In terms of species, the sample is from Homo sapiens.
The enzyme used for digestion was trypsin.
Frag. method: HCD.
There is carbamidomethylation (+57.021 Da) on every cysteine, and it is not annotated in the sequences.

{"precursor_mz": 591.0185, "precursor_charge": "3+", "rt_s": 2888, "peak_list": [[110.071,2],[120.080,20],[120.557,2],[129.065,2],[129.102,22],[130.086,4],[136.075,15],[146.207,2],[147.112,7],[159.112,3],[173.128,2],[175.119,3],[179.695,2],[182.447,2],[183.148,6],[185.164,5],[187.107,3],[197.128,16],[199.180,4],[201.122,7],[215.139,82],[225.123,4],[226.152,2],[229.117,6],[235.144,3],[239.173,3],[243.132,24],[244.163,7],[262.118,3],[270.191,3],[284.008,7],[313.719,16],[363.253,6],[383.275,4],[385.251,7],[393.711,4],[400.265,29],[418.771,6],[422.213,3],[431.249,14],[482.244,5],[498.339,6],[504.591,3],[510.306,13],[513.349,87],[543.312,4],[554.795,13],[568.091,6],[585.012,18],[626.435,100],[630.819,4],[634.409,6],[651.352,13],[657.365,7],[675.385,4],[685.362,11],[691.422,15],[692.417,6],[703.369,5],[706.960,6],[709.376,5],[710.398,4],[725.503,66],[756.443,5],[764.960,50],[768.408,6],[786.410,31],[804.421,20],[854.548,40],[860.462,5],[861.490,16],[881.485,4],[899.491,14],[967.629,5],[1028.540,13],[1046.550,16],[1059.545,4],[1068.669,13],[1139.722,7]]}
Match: EIFNKATLEVILRPK
Posterior probability: 99%
Formula: C82H139N21O22; Precursor error: -3.8 ppm; Protein: Exosome complex component RRP46 (EXOSC5, Q9NQT4); Precursor neutral mass: 1770.034 Da; Residues whose order the peaks leave open: E1-I2
Assignments:
  147.112 y1+
  244.163 y2+
  400.265 y3+
  513.349 y4+
  626.435 y5+
  313.719 y5++
  725.503 y6+
  363.253 y6++
  854.548 y7+
  967.629 y8+
  1068.669 y9+
  1139.722 y10+
  634.409 y11++
  691.422 y12++
  764.960 y13++
  510.306 y13+++
  243.132 b2+
  703.369 b6+
  804.421 b7+
  1046.550 b9+
  129.102 y1-H2O+
  130.086 y1-NH3+
  226.152 y2-H2O+
  418.771 y7-H2O++
  756.443 y13-NH3++
  225.123 b2-H2O+
  685.362 b6-H2O+
  786.410 b7-H2O+
  393.711 b7-H2O++
  899.491 b8-H2O+
  1028.540 b9-H2O+
  215.139 a2+
  585.012 parent-H2O+++
  201.122 internal-EV-CO
  229.117 internal-EV
  262.118 internal-FN
  270.191 internal-LR
  383.275 internal-ILR
  120.080 Imm-F